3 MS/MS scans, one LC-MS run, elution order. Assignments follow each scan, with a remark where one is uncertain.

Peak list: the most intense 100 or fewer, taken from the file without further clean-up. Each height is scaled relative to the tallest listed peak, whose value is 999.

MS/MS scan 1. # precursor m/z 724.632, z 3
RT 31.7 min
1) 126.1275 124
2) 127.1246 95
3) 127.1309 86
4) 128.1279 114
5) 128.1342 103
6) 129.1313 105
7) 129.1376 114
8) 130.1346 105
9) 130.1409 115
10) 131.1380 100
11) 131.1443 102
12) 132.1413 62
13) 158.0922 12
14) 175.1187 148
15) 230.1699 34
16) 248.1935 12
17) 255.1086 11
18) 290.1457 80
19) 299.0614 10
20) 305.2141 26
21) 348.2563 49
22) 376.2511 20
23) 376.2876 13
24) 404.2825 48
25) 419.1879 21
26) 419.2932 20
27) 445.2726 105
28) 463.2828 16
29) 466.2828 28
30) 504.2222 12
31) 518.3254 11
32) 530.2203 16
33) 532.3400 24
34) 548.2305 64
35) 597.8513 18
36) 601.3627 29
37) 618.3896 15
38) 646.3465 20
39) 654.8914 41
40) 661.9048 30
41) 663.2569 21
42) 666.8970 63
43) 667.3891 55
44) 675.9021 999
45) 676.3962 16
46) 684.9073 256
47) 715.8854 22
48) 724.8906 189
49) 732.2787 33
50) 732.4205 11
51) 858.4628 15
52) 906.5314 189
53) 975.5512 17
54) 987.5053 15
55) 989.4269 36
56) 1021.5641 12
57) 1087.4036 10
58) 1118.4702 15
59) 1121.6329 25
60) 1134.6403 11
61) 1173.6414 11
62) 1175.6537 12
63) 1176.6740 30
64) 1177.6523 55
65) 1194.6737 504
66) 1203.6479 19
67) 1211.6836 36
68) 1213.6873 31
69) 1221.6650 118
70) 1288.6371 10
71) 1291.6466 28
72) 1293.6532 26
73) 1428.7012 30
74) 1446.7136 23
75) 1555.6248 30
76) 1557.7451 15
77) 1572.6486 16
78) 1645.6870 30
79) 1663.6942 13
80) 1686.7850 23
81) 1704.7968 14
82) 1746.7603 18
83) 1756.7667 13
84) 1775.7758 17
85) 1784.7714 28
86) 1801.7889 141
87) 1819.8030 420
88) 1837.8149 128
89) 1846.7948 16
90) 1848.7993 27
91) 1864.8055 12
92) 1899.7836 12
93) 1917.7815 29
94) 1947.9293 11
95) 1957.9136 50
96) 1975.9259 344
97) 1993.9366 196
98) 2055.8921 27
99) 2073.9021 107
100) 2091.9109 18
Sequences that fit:
1. [TMTpro]-VQS[Phospho]QEETRS[Phospho]DEEDR (leaning, 80%)
2. [TMTpro]-VQS[Phospho]QEET[Phospho]RSDEEDR (doubtful, 10%)
The doubt is over which residue is modified.
Taxon: Mus musculus
Fragment ions for the first candidate:
- 126.1275: tag reporter
- 127.1246: tag reporter
- 127.1309: tag reporter
- 128.1279: tag reporter
- 128.1342: tag reporter
- 129.1313: tag reporter
- 129.1376: tag reporter
- 130.1346: tag reporter
- 130.1409: tag reporter
- 131.1380: tag reporter
- 131.1443: tag reporter
- 132.1413: tag reporter
- 158.0922: y_1-NH3
- 175.1187: y_1
- 290.1457: y_2
- 305.2141: cleaved tag
- 376.2876: a_1
- 404.2825: b_1
- 419.1879: y_3
- 530.2203: y_4-H2O
- 532.3400: b_2
- 548.2305: y_4
- 601.3627: b_3-H3PO4
- 663.2569: y_5
- 732.2787: y_6-H3PO4
- 858.4628: b_5-H3PO4
- 987.5053: b_6-H3PO4
- 989.4269: y_8-H3PO4
- 1087.4036: y_8
- 1118.4702: y_9-H3PO4
- 1784.7714: b_12-H3PO4
- 1899.7836: b_13-H3PO4

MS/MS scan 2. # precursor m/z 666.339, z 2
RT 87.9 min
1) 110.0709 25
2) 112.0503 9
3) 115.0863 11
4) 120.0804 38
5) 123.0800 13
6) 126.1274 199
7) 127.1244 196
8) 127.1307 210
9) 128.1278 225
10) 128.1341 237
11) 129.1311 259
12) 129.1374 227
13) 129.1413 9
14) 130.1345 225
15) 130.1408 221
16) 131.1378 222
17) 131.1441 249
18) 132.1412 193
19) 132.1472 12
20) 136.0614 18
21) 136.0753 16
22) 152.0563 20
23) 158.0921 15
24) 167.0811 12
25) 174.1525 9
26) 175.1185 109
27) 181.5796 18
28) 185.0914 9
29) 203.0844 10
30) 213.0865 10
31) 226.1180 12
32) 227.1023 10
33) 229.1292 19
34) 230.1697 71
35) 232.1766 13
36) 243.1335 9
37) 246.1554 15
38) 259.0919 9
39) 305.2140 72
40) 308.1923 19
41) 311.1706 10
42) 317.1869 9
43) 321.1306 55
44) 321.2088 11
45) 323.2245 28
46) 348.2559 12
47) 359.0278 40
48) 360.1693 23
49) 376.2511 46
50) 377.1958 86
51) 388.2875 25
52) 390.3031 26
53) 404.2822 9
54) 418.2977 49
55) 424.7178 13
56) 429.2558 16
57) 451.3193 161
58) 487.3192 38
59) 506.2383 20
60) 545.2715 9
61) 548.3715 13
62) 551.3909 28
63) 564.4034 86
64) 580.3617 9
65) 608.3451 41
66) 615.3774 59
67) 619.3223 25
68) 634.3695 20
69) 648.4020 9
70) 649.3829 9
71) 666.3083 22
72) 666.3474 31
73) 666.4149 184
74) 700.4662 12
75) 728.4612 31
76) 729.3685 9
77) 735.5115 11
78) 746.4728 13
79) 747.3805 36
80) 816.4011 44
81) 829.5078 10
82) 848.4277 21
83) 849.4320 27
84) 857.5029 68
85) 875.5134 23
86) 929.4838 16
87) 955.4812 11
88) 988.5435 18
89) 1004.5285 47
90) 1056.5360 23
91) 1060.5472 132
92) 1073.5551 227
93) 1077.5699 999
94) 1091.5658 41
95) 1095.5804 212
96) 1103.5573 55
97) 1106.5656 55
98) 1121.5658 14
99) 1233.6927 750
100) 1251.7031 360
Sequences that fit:
1. [TMTpro]-IS[Phospho]QLEMAR (fairly confident, 90%)
Molecular formula: C47[13C]7H96N13[15N]2O19PS
Monoisotopic mass: 1330.6641 Da
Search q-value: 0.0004
Taxon: Mus musculus
Fragment ions:
- 126.1274: tag reporter
- 127.1244: tag reporter
- 127.1307: tag reporter
- 128.1278: tag reporter
- 128.1341: tag reporter
- 129.1311: tag reporter
- 129.1374: tag reporter
- 129.1413: tag reporter
- 130.1345: tag reporter
- 130.1408: tag reporter
- 131.1378: tag reporter
- 131.1441: tag reporter
- 132.1412: tag reporter
- 132.1472: tag reporter
- 158.0921: y_1-NH3
- 175.1185: y_1
- 229.1292: y_2-NH3
- 246.1554: y_2
- 305.2140: cleaved tag
- 360.1693: y_3-NH3
- 377.1958: y_3
- 390.3031: a_1
- 418.2977: b_1
- 487.3192: b_2-H3PO4
- 506.2383: y_4
- 615.3774: b_3-H3PO4
- 619.3223: y_5
- 728.4612: b_4-H3PO4
- 729.3685: y_6-H2O
- 747.3805: y_6
- 816.4011: y_7-H3PO4
- 857.5029: b_5-H3PO4
- 955.4812: b_5
- 988.5435: b_6-H3PO4

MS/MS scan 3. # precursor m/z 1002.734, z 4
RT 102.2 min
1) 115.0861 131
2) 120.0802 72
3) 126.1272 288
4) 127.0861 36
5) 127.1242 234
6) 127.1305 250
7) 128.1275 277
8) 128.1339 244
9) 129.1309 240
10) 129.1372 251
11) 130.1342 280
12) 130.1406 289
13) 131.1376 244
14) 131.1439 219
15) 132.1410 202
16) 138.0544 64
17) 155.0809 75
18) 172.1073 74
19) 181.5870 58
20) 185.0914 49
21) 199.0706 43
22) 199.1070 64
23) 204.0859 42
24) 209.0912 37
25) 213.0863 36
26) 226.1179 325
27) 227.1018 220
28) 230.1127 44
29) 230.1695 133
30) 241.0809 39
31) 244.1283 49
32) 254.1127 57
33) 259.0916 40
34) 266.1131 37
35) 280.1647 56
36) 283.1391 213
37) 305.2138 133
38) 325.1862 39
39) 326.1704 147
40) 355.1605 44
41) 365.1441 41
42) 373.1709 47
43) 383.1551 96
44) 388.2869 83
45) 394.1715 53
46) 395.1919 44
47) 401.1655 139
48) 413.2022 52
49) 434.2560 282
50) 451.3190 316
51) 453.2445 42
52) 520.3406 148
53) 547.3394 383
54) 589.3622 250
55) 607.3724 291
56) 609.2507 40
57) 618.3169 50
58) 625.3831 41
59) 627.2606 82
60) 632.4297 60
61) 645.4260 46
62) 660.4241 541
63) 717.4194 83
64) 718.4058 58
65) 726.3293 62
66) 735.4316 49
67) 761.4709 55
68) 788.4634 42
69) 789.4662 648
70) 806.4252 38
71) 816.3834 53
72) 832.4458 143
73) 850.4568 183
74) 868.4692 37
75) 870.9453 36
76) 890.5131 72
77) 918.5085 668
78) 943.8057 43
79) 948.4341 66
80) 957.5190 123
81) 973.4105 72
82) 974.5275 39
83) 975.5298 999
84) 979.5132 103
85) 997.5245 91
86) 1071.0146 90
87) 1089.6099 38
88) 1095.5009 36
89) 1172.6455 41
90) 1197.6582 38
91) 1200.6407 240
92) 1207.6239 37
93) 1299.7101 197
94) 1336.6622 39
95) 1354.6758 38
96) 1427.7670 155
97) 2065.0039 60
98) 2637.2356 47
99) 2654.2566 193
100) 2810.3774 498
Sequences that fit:
1. [TMTpro]-ELLEEGPQVQPSSEPEVSSTQEDLFDQSS[Phospho]K[TMTpro] (confident, 98%)
Molecular formula: C156[13C]14H270N37[15N]4O67P
Monoisotopic mass: 4006.9069 Da
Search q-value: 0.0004
Fragment ions:
- 120.0802: imm(F)
- 126.1272: tag reporter
- 127.0861: int GP-CO
- 127.1242: tag reporter
- 127.1305: tag reporter
- 128.1275: tag reporter
- 128.1339: tag reporter
- 129.1309: tag reporter
- 129.1372: tag reporter
- 130.1342: tag reporter
- 130.1406: tag reporter
- 131.1376: tag reporter
- 131.1439: tag reporter
- 132.1410: tag reporter
- 155.0809: int GP
- 185.0914: int PS
- 199.1070: int EP-CO
- 209.0912: int EP-H2O
- 226.1179: int PQ
- 227.1018: int EP
- 230.1127: int TQ
- 241.0809: int EE-H2O
- 259.0916: int EE
- 283.1391: int GPQ
- 305.2138: cleaved tag
- 325.1862: int PQV
- 326.1704: int PEV
- 401.1655: int PSSE
- 413.2022: int PEVS
- 434.2560: b_1
- 451.3190: y_1
- 453.2445: int PQVQ
- 520.3406: y_2-H3PO4
- 547.3394: b_2
- 607.3724: y_3-H3PO4
- 618.3169: y_2
- 627.2606: int PSSEPE
- 632.4297: a_3
- 660.4241: b_3
- 735.4316: y_4-H3PO4
- 761.4709: a_4
- 789.4662: b_4
- 816.3834: y_4-NH3
- 850.4568: y_5-H3PO4
- 890.5131: a_5
- 918.5085: b_5
- 948.4341: y_5
- 957.5190: b_6-H2O
- 975.5298: b_6
- 997.5245: y_6-H3PO4
- 1095.5009: y_6
- 1172.6455: a_8
- 1200.6407: b_8
- 1299.7101: b_9
- 1354.6758: y_9-H3PO4
- 1427.7670: b_10

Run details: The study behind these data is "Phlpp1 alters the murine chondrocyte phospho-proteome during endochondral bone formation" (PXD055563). Source organism: Mus musculus. The study asks whether the phosphatases Phlpp1 and Phlpp2 regulate endochondral ossification and how their loss changes chondrocyte signaling. Chondrocytes from wild type, Phlpp1-/-, Phlpp2-/- and Phlpp1/2 double knockout mice were profiled by TMTpro-multiplexed total and phospho-proteomics, alongside transcriptomics. Experimental condition: material: chondrocytes; extract: phosphopeptide enriched (Fe-NTA); fraction: 08. Digestion protease: trypsin. The experiment used Orbitrap Fusion Lumos as its mass spectrometer.